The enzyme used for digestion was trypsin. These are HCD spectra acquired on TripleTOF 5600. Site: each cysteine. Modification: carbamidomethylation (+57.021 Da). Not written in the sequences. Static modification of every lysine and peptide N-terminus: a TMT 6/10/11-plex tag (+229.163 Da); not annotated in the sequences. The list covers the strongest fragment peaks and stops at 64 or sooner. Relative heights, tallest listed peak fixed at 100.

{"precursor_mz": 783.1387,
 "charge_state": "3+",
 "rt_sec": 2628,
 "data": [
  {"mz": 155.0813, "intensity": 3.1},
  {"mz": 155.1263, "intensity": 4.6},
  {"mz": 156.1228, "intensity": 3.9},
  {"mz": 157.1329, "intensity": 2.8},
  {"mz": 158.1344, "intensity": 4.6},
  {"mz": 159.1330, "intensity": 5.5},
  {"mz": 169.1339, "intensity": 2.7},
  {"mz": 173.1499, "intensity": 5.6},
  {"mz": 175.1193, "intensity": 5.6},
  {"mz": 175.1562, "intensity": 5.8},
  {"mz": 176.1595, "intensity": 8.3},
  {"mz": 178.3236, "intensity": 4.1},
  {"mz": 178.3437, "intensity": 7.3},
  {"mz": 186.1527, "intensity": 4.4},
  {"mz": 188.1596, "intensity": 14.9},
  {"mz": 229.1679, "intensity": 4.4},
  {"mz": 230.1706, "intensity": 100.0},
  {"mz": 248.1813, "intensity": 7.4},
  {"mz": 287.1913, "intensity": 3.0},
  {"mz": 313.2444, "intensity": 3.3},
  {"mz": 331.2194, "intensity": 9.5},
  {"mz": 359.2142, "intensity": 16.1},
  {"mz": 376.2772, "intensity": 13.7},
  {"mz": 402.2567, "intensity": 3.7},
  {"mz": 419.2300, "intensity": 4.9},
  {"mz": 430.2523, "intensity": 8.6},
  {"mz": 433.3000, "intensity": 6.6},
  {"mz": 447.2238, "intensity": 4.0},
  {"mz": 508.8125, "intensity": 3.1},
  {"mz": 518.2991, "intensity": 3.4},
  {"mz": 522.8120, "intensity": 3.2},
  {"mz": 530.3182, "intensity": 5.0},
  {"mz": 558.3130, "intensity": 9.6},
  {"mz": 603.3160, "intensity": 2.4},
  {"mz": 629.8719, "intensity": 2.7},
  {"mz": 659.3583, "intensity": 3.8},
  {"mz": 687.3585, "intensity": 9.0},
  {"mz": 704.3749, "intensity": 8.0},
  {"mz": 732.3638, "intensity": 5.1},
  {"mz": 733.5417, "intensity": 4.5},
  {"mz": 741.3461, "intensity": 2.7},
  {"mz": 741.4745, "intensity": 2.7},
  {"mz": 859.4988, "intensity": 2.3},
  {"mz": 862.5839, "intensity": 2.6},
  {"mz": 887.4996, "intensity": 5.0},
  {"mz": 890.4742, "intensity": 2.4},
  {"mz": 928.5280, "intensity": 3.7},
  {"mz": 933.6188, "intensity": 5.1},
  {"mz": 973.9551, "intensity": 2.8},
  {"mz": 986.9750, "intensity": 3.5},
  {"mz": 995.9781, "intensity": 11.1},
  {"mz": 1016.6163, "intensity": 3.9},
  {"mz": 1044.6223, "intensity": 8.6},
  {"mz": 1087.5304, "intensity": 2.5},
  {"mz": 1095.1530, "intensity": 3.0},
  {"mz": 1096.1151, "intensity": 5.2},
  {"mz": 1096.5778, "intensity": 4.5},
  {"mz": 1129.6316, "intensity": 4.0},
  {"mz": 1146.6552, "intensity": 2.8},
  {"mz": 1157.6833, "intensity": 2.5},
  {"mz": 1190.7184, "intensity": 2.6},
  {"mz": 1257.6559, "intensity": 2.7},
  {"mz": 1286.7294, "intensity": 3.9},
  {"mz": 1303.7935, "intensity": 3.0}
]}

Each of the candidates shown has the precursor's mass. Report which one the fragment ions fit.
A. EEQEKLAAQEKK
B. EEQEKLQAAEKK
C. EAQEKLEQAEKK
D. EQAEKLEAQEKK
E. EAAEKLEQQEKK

Answer: C

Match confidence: very strong, 99%
Identified fragments: 230.1706 = cleaved tag | 359.2142 = b1 | 376.2772 = y1 | 558.3130 = b3 | 331.2194 = a1 | 687.3585 = b4 | 1044.6223 = b5 | 430.2523 = b2 | 933.6188 = y4 | 530.3182 = a3 | 733.5417 = y2 | 1286.7294 = b7 | 1016.6163 = a5 | 659.3583 = a4 | 402.2567 = a2 | 522.8120 = b5++ | 1303.7935 = y7 | 1190.7184 = y6 | 862.5839 = y3 | 1157.6833 = b6